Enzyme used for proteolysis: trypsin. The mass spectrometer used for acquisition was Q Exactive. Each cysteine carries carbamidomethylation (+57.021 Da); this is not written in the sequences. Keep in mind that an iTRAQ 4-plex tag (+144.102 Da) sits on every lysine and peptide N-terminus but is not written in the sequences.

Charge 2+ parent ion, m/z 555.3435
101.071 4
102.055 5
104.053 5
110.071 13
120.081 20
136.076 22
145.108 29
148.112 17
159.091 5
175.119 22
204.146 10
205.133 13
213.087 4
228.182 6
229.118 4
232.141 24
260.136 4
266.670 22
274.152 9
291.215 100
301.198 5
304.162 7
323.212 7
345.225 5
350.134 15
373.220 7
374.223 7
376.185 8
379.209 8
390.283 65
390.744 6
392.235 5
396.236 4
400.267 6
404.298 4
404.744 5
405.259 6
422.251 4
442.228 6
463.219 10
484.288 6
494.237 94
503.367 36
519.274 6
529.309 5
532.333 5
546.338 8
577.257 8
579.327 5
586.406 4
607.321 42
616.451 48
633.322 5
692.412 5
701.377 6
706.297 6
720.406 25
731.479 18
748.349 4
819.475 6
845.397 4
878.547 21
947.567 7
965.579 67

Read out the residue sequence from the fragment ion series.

The precursor appears at m/z 555.3435 with charge 2+; its neutral mass is 1108.672 Da.

From a start of water plus a proton (19.018), the y ions read from the C-terminal end:
y1 291.215: +272.197 = K(+144.10)
y2 390.283: +99.068 = V
y3 503.367: +113.084 = L/I
y4 616.451: +113.084 = L/I
y5 731.479: +115.028 = D
y6 878.547: +147.068 = F
What is left from the last y ion to MH+: 231.13 = S with the terminal +144.10

b ladder (N-terminus first), start = proton (1.007):
b1 232.141: +231.134 = S with the terminal +144.10
b2 379.209: +147.068 = F
b3 494.237: +115.028 = D
b4 607.321: +113.084 = L/I
b5 720.406: +113.085 = L/I
b6 819.475: +99.069 = V
How far from the last b ion to MH+ minus water? 272.19 = K(+144.10)

The match is the peptide SFDLLVK. Its calculated mass is 1108.674 Da. The steps do not tell L from I, so the letters chosen there are not shown by the ladders.

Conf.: high
Fragment matches: y1 (291.215), y2 (390.283), y3 (503.367), y4 (616.451), y5 (731.479), y6 (878.547), b1 (232.141), b2 (379.209), b3 (494.237), b4 (607.321), b5 (720.406), b6 (819.475), a1 (204.146), a4 (579.327), a5 (692.412), precursor-H2O²⁺ (546.338), int DL (229.118), int FDL (376.185), F immonium (120.081), intact tag (145.108)